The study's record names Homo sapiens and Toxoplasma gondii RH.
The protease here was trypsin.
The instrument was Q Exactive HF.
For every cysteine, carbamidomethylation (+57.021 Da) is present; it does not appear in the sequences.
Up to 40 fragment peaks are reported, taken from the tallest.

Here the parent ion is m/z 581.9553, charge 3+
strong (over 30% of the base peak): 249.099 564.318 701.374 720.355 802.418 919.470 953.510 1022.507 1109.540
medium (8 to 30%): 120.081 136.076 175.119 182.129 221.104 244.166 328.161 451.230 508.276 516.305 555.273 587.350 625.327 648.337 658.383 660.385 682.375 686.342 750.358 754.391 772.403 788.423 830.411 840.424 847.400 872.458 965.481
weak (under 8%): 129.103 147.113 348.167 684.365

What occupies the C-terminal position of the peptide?
R, arginine.

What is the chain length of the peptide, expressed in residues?
Peptide length = 15 residues.

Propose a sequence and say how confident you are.
(-17.03)-QHVSTVSGYTHLFER (prob. 99%)

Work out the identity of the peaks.
| m/z | ion |
|---|---|
| 120.081 | immonium F |
| 136.076 | immonium Y |
| 175.119 | y(1)+ |
| 221.104 | a(2)+ |
| 249.099 | b(2)+ |
| 348.167 | b(3)+ |
| 451.230 | y(3)+ |
| 555.273 | y(9)++ |
| 564.318 | y(4)+ |
| 701.374 | y(5)+ |
| 802.418 | y(6)+ |
| 965.481 | y(7)+ |
| 1022.507 | y(8)+ |
| 1109.540 | y(9)+ |

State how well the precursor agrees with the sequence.
By calculation the m/z is 581.9532, which means an error of +3.7 ppm.